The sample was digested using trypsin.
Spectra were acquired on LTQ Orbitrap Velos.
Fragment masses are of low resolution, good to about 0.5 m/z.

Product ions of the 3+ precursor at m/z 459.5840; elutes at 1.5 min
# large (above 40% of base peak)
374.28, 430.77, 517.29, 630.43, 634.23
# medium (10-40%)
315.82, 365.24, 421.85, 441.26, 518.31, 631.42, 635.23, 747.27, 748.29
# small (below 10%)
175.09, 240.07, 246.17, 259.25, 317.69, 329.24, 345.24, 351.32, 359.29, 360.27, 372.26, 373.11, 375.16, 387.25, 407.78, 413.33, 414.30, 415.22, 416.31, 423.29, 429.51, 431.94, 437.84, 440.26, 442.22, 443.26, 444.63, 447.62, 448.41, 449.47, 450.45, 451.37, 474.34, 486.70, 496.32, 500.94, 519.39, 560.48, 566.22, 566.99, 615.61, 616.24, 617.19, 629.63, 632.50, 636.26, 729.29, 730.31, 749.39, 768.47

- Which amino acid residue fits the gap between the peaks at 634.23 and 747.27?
  The spacing comes out at 113.04. That corresponds to leucine or isoleucine (L/I), residue mass 113.08.

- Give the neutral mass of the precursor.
  By the relation M = (m/z − 1.00728) × 3, M is 1375.730 Da.

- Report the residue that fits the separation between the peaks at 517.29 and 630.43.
  The two peaks differ by 113.14; this matches leucine or isoleucine (L/I), residue mass 113.08.

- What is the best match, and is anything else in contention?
  EQFNDLISALVK (confidence 0.99)

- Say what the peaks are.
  {"240.07": "b2-H2O", "246.17": "y2", "315.82": "y6²⁺", "359.29": "y3", "365.24": "b6-H2O²⁺", "372.26": "y7²⁺", "374.28": "b6²⁺", "421.85": "b7-H2O²⁺", "430.77": "b7²⁺", "517.29": "y5", "518.31": "y5 isotope", "616.24": "b5-H2O or b11²⁺", "630.43": "y6", "631.42": "y6 isotope", "634.23": "b5", "635.23": "b5 isotope", "747.27": "b6", "748.29": "b6 isotope"}

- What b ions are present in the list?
  b5, b6 and b7.

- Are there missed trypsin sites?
  No missed sites.